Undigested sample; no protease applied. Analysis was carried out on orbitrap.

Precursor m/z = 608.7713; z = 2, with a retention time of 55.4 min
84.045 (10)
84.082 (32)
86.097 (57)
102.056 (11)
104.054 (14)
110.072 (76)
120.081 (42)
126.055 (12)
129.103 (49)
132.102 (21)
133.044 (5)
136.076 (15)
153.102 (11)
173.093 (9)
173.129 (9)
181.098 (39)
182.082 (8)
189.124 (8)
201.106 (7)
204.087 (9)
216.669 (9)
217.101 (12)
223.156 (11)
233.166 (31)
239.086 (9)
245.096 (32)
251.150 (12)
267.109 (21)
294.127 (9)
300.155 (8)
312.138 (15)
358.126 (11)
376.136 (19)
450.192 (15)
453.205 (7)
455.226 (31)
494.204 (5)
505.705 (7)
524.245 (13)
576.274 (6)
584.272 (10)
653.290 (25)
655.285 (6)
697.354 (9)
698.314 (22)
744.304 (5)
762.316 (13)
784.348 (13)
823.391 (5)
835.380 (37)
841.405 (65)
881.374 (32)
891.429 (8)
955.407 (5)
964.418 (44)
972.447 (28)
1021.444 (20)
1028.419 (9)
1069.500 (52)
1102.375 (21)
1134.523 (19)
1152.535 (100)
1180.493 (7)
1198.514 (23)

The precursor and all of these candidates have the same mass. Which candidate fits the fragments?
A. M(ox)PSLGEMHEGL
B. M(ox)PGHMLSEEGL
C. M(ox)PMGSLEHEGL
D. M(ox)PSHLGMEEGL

Answer: C
The counts of b and y ions that match are 9 for A, 7 for B, 13 for C and 7 for D.

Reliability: 99%
Ions assigned:
  84.045 imm E-H2O
  86.097 imm L/I
  102.056 imm E
  104.054 imm M
  110.072 imm H
  132.102 y1
  181.098 b2-CH4SO
  189.124 y2
  217.101 a2
  245.096 b2
  267.109 int(EH)
  300.155 y3-H2O
  312.138 b3-CH4SO
  358.126 b3-H2O
  376.136 b3
  450.192 b8++
  455.226 y4
  505.705 b9-H2O++
  584.272 y5
  697.354 y6
  698.314 b7-CH4SO
  744.304 b7-H2O
  762.316 b7
  823.391 y8-H2O
  835.380 b8-CH4SO
  841.405 y8
  881.374 b8-H2O
  964.418 b9-CH4SO
  972.447 y9
  1021.444 b10-CH4SO
  1028.419 b9
  1069.500 y10